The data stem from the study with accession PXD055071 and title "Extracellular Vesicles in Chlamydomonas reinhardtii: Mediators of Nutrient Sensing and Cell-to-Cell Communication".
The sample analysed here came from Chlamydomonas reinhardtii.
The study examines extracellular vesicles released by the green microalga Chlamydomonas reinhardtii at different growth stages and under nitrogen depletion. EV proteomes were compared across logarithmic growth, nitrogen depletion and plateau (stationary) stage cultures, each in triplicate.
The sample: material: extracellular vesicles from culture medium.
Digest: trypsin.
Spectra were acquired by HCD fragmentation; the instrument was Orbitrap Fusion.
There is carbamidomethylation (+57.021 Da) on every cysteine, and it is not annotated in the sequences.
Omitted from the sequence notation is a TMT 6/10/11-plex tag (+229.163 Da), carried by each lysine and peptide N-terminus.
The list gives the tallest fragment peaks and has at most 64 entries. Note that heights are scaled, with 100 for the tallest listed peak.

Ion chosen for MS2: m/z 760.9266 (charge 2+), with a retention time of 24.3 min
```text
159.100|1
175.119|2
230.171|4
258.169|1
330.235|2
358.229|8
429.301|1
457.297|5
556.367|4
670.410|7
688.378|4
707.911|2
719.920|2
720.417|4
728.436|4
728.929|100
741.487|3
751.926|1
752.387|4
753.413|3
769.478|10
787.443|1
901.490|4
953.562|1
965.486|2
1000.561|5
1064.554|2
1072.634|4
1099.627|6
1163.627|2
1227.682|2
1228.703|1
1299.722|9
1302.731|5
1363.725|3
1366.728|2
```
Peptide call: QVVNVPSFM(+15.99)VR (prob. 99%)
Modifications: oxidation on M9 | Formula: C65[13C]4H114N17[15N]O18S | Calculated mass: 1519.8384 Da | Precursor mass error: +0.2 ppm | Intensity explained: 79% | Bond coverage: 7 of 10 | Measured neutral mass: 1519.839 Da | Order taken from the database: P6-S7, F8-V10
Fragment matches: 175.119 y1+, 230.171 cleaved tag, 330.235 a1+, 358.229 b1+, 429.301 a2+, 457.297 b2+, 556.367 b3+, 670.410 b4+, 688.378 y6-CH4SO+, 728.929 p-CH4SO++, 741.487 a5+, 751.926 p-H2O++, 769.478 b5+, 787.443 y7-CH4SO+, 901.490 y8-CH4SO+, 953.562 b7+, 965.486 y8+, 1000.561 y9-CH4SO+, 1064.554 y9+, 1099.627 y10-CH4SO+, 1163.627 y10+